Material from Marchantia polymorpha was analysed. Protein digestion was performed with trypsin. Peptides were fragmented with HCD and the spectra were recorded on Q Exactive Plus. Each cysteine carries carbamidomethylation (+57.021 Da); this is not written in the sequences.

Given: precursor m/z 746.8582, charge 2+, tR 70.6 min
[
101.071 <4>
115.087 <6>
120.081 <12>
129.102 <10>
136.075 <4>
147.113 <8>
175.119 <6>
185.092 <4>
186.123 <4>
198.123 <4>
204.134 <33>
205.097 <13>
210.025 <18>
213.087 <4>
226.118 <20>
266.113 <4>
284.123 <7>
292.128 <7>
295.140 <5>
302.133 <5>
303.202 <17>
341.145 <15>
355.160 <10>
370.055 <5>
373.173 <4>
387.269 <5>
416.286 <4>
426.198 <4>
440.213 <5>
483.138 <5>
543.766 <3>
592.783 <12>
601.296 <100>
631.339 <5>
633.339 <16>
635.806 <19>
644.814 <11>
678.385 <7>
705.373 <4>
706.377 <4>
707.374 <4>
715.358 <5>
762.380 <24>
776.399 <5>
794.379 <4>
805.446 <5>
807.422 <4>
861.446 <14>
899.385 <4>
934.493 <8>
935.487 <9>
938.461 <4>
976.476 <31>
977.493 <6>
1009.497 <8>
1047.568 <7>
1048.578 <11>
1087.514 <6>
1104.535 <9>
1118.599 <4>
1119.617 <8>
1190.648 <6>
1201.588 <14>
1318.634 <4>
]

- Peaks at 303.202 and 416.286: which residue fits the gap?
  It works out to 113.084, which fits leucine or isoleucine (L/I) (residue mass 113.084).

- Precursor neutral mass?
  1491.702 Da, which is the difference m/z − 1.00728 multiplied by 2.

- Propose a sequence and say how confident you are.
  FGSPQDVEGCIVGK - 0.99

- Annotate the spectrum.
  601.296: y(11)²⁺, 204.134: y(2), 976.476: y(9), 762.380: y(7), 226.118: internal PQ, 635.806: y(12)-H2O²⁺, 303.202: y(3), 633.339: y(6), 341.145: internal PQD, 861.446: y(8), 1201.588: y(11), 205.097: b(2), 120.081: imm(F), 592.783: y(11)-NH3²⁺, 644.814: y(12)²⁺, 129.102: y(1)-H2O, 1104.535: y(10), 147.113: y(1), 292.128: b(3), 1087.514: y(10)-NH3, 440.213: internal PQDV, 416.286: y(4), 185.092: internal SP, 186.123: y(2)-H2O, 899.385: b(9)-H2O, 101.071: imm(Q), 198.123: internal PQ-CO, 543.766: y(10)-H2O²⁺

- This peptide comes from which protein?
  CBM20 domain-containing protein (AXG93_2318s1400, A0A176VPQ0), residues 1181 to 1194; it is shared, with other genes numbering 1.

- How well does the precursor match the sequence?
  The calculated m/z equals 746.8587; accordingly, the error equals -0.6 ppm.